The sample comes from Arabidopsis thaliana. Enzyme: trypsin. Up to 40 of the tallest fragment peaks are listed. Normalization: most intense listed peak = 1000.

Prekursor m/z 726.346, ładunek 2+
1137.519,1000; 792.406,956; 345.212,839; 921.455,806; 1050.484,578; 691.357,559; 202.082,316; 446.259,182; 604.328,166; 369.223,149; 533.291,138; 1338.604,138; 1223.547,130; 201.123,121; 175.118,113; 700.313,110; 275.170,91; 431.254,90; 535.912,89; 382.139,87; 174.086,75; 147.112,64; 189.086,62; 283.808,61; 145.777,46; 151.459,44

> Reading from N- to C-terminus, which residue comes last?
Lysine (K).

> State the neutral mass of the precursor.
Neutral mass: 1450.677 Da; formula: (m/z − 1.00728) × 2.

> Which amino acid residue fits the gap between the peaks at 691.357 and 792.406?
Delta = 101.049; match: threonine (T) (residue mass 101.048).

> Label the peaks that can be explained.
147.112	y1
345.212	y3
446.259	y4
533.291	y5
604.328	y6
691.357	y7
792.406	y8
921.455	y9
1050.484	y10
1137.519	y11
1338.604	y13
201.123	b2
174.086	SN-CO internal
189.086	TS internal
202.082	SN internal

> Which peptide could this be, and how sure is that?
LSNSEETSASTPTK
Confidence: almost certain

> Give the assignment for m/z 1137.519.
Ion: y11. m/z: 1137.519. Corresponds to the last 11 residues (SEETSASTPTK), charge 1+.

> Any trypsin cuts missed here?
Zero missed sites.

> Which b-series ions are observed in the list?
b2.